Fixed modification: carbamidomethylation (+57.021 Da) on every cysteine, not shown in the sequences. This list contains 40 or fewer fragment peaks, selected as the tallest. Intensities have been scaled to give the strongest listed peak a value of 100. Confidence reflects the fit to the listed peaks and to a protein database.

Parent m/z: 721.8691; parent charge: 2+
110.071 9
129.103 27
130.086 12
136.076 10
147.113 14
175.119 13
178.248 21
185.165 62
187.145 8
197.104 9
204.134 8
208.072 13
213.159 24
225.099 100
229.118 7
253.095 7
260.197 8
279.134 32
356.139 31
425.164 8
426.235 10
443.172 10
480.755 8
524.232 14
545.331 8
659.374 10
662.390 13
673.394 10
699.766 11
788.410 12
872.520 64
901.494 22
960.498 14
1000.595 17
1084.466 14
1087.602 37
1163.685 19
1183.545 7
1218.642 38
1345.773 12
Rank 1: SHMSVLENGEVIK
Posterior probability: 99%
Theoretical neutral mass: 1441.7235 Da
Cleavages seen: 10 of 12
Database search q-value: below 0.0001
Measured neutral mass: 1441.724 Da
Order not fixed by the main ion series: S1-H2, G9-E10
Fragment ions: y1 at 147.113, y2 at 260.197, y5 at 545.331, y6 at 659.374, y7 at 788.410, y8 at 901.494, y10 at 1087.602, y11 at 1218.642, b2 at 225.099, b3 at 356.139, b4 at 443.172, b10 at 1084.466, b11 at 1183.545, y1-H2O at 129.103, y1-NH3 at 130.086, b4-H2O at 425.164, b5-H2O at 524.232, a2 at 197.104, internal-VL-CO at 185.165, internal-VL at 213.159, internal-EV at 229.118, imm. H at 110.071

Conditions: The biological source of the sample is Moorella thermoacetica ATCC 39073. Conditions of this sample: strain: ATCC 39073. The digestion used trypsin. Instrument used: Orbitrap Fusion Lumos. Fragmentation used: HCD.